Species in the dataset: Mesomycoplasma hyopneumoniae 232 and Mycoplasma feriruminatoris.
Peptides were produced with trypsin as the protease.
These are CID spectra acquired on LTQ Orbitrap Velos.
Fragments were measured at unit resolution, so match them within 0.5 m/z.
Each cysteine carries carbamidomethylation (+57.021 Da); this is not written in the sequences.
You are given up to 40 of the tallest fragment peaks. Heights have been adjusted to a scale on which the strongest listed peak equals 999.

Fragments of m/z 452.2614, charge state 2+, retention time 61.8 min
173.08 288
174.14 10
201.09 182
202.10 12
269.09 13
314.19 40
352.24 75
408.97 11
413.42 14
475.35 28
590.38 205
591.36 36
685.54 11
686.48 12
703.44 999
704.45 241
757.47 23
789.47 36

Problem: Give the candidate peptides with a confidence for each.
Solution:
1. SILDSLQK [0.99]

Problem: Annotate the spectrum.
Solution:
a2: 173.08
b2: 201.09
b3: 314.19
y6^2: 352.24
y4: 475.35
y5: 590.38
y5 isotope: 591.36
y6: 703.44
y6 isotope: 704.45
b7: 757.47